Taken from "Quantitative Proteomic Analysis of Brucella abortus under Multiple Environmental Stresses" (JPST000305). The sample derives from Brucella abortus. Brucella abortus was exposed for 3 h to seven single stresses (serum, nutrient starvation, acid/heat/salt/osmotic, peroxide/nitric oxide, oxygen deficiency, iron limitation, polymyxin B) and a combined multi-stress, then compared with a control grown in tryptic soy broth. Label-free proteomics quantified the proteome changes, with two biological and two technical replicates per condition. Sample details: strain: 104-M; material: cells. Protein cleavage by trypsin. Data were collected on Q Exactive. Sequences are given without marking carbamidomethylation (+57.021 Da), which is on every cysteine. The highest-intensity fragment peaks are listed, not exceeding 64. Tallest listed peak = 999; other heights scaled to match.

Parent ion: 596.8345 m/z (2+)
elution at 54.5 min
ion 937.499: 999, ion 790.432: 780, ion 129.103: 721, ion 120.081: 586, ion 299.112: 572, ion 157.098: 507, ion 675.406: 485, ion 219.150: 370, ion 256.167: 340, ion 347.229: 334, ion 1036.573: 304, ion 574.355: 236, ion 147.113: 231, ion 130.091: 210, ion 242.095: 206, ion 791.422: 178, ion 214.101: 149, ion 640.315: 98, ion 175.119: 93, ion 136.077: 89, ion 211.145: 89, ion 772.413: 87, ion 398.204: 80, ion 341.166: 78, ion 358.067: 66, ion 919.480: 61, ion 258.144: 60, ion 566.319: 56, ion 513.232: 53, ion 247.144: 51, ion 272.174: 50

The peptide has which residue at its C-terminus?
K (lysine).

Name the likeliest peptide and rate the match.
GVVFDTGGISIK, probability 99%

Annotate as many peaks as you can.
y9 at 937.499, y8 at 790.432, a2 at 129.103, imm. F at 120.081, b2 at 157.098, y7 at 675.406, internal-VF-CO at 219.150, b3 at 256.167, y3 at 347.229, y10 at 1036.573, y6 at 574.355, y1 at 147.113, internal-GIS at 258.144, internal-VF at 247.144

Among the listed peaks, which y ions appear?
y1, y3, y6, y7, y8, y9 and y10.